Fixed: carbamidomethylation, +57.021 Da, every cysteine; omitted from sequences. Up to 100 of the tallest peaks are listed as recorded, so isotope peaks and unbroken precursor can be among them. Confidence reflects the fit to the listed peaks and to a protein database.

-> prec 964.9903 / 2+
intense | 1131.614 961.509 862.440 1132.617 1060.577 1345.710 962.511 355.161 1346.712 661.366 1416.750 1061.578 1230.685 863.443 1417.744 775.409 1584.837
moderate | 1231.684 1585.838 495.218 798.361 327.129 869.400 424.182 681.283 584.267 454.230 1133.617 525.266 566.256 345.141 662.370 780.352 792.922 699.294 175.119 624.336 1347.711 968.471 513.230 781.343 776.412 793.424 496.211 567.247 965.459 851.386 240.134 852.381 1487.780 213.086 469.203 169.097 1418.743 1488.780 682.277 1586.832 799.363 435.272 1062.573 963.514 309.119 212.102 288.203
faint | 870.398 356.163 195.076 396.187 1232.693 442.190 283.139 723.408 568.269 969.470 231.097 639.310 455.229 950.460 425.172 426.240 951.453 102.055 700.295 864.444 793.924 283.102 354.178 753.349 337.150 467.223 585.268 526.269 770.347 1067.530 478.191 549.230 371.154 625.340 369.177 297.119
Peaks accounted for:
ion	m/z
y(1)	175.119
y(2)	288.203
y(3)	435.272
y(5)	661.366
y(6)	775.409
y(7)	862.440
y(8)	961.509
y(9)	1060.577
y(10)	1131.614
y(11)	1230.685
y(12)	1345.710
y(13)	1416.750
y(14)	1487.780
y(15)	1584.837
y(15)^2	792.922
b(2)	231.097
b(3)	345.141
b(4)	442.190
b(5)	513.230
b(6)	584.267
b(7)	699.294
b(8)	798.361
b(9)	869.400
b(10)	968.471
b(11)	1067.530
b(2)-H2O	213.086
b(3)-H2O	327.129
b(4)-H2O	424.182
b(5)-H2O	495.218
b(6)-H2O	566.256
b(7)-H2O	681.283
b(8)-H2O	780.352
b(8)-NH3	781.343
b(9)-H2O	851.386
b(10)-H2O	950.460
a(1)	102.055
int(PA)	169.097
int(NP)	212.102
int(PAA)	240.134
int(NPA)	283.139
int(NPAA)	354.178
int(PAAD)	355.161
int(PAADV)	454.230
int(PAADVA)	525.266
int(PAAD)+i	356.163
int(PAADV)+i	455.229
int(PAADVA)+i	526.269
b(6)+i	585.268
y(5)+i	662.370
b(7)+i	700.295
y(6)+i	776.412
y(15)^2+i	793.424
y(15)^2+2i	793.924
b(8)+i	799.363
b(9)-H2O+i	852.381
y(7)+i	863.443
y(7)+2i	864.444
b(9)+i	870.398
y(8)+i	962.511
y(8)+2i	963.514
b(10)+i	969.470
y(9)+i	1061.578
y(9)+2i	1062.573
y(10)+i	1132.617
y(10)+2i	1133.617
y(11)+i	1231.684
y(11)+2i	1232.693
y(12)+i	1346.712
y(12)+2i	1347.711
y(13)+i	1417.744
y(13)+2i	1418.743
y(14)+i	1488.780
y(15)+i	1585.838
y(15)+2i	1586.832
Proposed peptides:
  ETNPAADVAVVSNPEFLR, probability 99%
Modified residues: none
Formula: C84H133N23O29
Calculated monoisotopic mass: 1927.9640 Da
Mass error: +1.1 ppm
Matched intensity: 91%
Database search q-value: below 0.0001
Neutral mass: 1927.966 Da
Residues whose order the peaks leave open: E1-T2, P14-E15

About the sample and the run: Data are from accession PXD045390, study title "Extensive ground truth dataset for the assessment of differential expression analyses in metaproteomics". Peptides were produced with trypsin as the protease. Instrument = Orbitrap Exploris 480; fragmentation = HCD.